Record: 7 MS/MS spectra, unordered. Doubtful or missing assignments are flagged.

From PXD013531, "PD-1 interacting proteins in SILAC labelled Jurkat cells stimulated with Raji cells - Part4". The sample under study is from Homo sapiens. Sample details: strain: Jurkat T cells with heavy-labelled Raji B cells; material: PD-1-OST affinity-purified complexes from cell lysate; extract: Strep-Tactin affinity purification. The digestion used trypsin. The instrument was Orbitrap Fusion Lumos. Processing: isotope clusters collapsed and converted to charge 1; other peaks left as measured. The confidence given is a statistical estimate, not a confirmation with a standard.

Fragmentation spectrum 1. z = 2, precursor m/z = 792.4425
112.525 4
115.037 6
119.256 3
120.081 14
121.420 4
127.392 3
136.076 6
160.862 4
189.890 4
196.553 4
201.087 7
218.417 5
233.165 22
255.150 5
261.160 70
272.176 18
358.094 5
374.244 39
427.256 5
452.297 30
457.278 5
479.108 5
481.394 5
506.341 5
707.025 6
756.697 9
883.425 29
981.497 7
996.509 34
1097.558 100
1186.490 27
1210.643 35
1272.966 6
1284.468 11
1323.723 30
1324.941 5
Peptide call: IFLITLDNSDPSLK(+8)
Confidence: 90%
Other possibilities: -
Bond coverage: 6 of 13
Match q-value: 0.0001
Fragment matches: y4 (452.30), y8 (883.43), y9 (996.51), y10 (1097.56), y11 (1210.64), y12 (1323.72), b2 (261.16), b3 (374.24), a2 (233.17), immonium F (120.08)

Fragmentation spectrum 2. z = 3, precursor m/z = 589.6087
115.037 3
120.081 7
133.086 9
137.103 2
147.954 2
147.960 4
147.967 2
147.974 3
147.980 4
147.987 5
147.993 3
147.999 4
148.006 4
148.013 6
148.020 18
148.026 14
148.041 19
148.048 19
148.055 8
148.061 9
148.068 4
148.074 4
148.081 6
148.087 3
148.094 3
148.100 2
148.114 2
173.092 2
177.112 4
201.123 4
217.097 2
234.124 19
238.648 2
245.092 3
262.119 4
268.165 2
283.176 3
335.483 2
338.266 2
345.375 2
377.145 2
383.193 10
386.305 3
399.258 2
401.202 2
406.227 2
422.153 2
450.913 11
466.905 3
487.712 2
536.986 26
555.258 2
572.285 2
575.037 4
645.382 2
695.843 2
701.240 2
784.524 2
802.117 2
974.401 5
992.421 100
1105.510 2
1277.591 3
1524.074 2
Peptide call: VAFDGDAVLFSDESER(+10)
Confidence: 35%
Other possibilities: -
Fragment matches: y3 (401.20), y8 (992.42), y11 (1277.59), y3-H2O (383.19), y8-H2O 2+ (487.71), immonium F (120.08)

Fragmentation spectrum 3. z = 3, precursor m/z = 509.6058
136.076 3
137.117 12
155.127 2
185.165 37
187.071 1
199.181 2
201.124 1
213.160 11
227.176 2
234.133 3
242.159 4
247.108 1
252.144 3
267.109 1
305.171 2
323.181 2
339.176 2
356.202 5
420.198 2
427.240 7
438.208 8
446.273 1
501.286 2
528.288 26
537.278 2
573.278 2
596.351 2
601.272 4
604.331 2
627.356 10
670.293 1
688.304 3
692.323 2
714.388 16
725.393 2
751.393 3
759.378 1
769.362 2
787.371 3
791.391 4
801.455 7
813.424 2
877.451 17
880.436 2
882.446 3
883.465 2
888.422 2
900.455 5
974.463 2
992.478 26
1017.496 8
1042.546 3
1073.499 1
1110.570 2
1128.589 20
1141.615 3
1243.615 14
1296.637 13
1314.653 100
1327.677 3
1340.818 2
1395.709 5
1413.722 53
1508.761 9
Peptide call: IVADK(+8)DYSVTANSK(+8)
Confidence: 99%
Other possibilities: -
Bond coverage: 13 of 13
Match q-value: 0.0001
Fragment matches: y1 (155.13), y2 (242.16), y3 (356.20), y4 (427.24), y5 (528.29), y6 (627.36), y7 (714.39), y8 (877.45), y9 (992.48), y10 (1128.59), y11 (1243.62), y12 (1314.65), y13 (1413.72), b2 (213.16), b7 (813.42), b8 (900.46), y1-H2O (137.12), y3-NH3 (339.18), y9-H2O (974.46), y10-H2O (1110.57), y12-H2O (1296.64), y13-H2O (1395.71), b8-H2O (882.45), a2 (185.17), int(AD) (187.07), int(VT) (201.12), int(DK(+8)) (252.14), int(ADK(+8)) (323.18), int(ADK(+8)D) (438.21), immonium Y (136.08)

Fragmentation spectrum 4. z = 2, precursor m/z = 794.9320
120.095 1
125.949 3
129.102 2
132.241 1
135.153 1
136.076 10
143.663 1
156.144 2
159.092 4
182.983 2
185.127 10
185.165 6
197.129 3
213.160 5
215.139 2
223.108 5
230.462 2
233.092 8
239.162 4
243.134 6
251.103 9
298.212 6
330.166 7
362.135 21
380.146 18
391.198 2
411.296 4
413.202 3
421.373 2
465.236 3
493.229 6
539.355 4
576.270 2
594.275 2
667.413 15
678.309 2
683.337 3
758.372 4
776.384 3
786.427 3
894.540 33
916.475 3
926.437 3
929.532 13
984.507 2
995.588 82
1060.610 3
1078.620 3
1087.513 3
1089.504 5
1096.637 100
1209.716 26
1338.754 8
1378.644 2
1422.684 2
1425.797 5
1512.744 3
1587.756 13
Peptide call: YSELTTVQQQLIR(+10)
Confidence: 99%
Other possibilities: -
Bond coverage: 11 of 12
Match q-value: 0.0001
Fragment matches: y1 (185.13), y2 (298.21), y3 (411.30), y4 (539.36), y5 (667.41), y7 (894.54), y8 (995.59), y9 (1096.64), y10 (1209.72), y11 (1338.75), y12 (1425.80), b2 (251.10), b3 (380.15), b4 (493.23), b5 (594.28), y9-H2O (1078.62), b2-H2O (233.09), b3-H2O (362.14), b5-H2O (576.27), b7-H2O (776.38), a2 (223.11), a4 (465.24), int(LT-H2O) (197.13), int(LT) (215.14), int(EL) (243.13), int(SEL) (330.17), immonium Y (136.08)

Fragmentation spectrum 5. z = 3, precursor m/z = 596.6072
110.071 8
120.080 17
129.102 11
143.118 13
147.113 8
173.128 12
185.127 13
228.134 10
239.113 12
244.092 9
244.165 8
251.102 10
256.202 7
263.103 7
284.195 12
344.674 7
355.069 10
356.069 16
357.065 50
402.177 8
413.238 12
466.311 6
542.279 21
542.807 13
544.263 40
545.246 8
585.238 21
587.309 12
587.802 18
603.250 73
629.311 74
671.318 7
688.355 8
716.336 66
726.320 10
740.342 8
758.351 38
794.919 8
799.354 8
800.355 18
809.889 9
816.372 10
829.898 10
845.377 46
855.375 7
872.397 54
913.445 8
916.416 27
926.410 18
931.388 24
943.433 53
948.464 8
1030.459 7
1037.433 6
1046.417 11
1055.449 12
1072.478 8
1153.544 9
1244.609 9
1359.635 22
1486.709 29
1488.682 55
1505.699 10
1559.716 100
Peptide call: THYSNIEANESEEVR(+10)
Confidence: 99%
Other possibilities: -
Bond coverage: 12 of 14
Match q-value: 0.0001
Fragment matches: y1 (185.13), y2 (284.20), y3 (413.24), y4 (542.28), y5 (629.31), y6 (758.35), y7 (872.40), y8 (943.43), y9 (1072.48), b2 (239.11), b3 (402.18), b5 (603.25), b6 (716.34), b7 (845.38), b8 (916.42), b9 (1030.46), y6-H2O (740.34), y7-NH3 (855.38), y8-NH3 (926.41), y9-NH3 (1055.45), b5-H2O (585.24), int(NI) (228.13), int(NE) (244.09), int(YS) (251.10), immonium H (110.07)

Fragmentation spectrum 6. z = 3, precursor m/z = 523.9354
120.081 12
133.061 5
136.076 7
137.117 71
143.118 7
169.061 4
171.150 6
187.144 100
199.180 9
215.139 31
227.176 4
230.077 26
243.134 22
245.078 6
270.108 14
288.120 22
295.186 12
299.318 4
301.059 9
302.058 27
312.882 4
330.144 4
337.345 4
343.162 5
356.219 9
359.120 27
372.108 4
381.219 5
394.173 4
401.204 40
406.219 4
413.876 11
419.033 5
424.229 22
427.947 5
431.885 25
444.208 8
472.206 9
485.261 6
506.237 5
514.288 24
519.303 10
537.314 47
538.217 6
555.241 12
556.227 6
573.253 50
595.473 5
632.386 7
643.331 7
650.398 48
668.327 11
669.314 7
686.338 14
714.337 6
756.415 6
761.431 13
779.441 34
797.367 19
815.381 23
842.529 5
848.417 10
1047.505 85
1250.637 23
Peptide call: EILEAEIESHHPR(+10)
Confidence: 50%
Other possibilities: DGGLGAAGDRSAGPGRR, 10%
The fragments do not clearly separate these candidates.
Fragment matches, assuming the first: y5 (643.33), b2 (243.13), b3 (356.22), b4 (485.26), a2 (215.14)

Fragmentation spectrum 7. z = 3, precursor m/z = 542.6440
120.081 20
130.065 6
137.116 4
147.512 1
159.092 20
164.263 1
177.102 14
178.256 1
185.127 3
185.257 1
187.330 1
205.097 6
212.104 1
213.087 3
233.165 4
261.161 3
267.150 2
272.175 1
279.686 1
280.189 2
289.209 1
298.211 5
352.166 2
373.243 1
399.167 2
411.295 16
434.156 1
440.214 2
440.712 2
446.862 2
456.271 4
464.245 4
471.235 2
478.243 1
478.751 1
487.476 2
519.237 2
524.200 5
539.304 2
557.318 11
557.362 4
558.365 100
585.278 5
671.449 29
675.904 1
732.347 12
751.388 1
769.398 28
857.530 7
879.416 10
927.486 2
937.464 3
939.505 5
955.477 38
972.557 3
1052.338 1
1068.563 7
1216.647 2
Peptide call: K(+8)VGYTPDWIFLLR(+10)
Confidence: 99%
Other possibilities: -
Bond coverage: 10 of 12
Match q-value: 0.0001
Fragment matches: y1 (185.13), y2 (298.21), y3 (411.30), y4 (558.37), y4 2+ (279.69), y5 (671.45), y6 (857.53), y7 (972.56), y11 3+ (464.25), b4 (456.27), b5 (557.32), b7 (769.40), b8 (955.48), b8 2+ (478.24), b9 (1068.56), b5-H2O (539.30), b7-H2O (751.39), b8-H2O (937.46), a8 (927.49), int(PD) (213.09), int(IF-CO) (233.17), int(IF) (261.16), int(PDW) (399.17), immonium F (120.08), immonium W (159.09), b8 2+ iso1 (478.75)